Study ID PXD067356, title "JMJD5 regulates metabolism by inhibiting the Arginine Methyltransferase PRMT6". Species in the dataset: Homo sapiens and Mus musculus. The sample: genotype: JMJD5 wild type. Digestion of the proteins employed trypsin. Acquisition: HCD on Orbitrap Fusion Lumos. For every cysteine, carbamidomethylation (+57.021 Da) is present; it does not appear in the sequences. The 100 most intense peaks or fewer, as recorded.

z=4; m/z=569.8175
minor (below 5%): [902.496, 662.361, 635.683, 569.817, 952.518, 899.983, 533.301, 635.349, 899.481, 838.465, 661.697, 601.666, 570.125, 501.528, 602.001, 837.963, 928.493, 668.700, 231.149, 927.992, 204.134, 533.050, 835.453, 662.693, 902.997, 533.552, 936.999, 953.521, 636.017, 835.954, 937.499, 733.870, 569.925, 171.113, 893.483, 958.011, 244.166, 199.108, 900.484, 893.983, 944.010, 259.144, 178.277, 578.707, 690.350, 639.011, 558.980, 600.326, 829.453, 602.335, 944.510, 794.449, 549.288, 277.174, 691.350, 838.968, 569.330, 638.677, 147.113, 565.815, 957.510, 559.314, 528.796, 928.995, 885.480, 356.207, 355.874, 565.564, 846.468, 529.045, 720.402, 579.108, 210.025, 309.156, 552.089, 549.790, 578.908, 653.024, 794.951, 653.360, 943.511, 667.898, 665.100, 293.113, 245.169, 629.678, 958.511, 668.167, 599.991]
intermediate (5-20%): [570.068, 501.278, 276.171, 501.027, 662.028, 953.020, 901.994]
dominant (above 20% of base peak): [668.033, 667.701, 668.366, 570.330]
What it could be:
1. FKPTQSSLTRGGSGRISALQGK, probability 60%
2. anything else, probability 40%
Ion assignments: 147.113 y1, 171.113 int(PT-CO), 199.108 int(PT), 204.134 y2, 259.144 b2-NH3, 276.171 b2, 277.174 b2 13C, 501.027 y20 4+, 501.278 y20 4+ 13C, 501.528 y20 4+ 13C2, 528.796 y11-NH3 2+, 533.050 y21 4+, 533.301 y21 4+ 13C, 533.552 y21 4+ 13C2, 558.980 y17 3+, 559.314 y17 3+ 13C, 565.564 precursor-NH3 4+, 565.815 y12 2+, 569.817 precursor 4+, 570.068 precursor 4+ 13C, 601.666 y18 3+, 602.001 y18 3+ 13C, 602.335 y18 3+ 13C2, 635.349 y19 3+, 635.683 y19 3+ 13C, 636.017 y19 3+ 13C2, 667.701 y20 3+, 668.033 y20 3+ 13C, 668.366 y20 3+ 13C2, 668.700 y20 3+ 13C3, 794.449 y16 2+, 794.951 y16 2+ 13C, 829.453 y17-NH3 2+, 837.963 y17 2+, 838.465 y17 2+ 13C, 838.968 y17 2+ 13C2, 893.483 y18-NH3 2+, 893.983 y18-NH3 2+ 13C, 901.994 y18 2+, 902.496 y18 2+ 13C, 902.997 y18 2+ 13C2, 943.511 y19-H2O 2+, 944.010 y19-NH3 2+, 944.510 y19-NH3 2+ 13C, 952.518 y19 2+, 953.020 y19 2+ 13C, 953.521 y19 2+ 13C2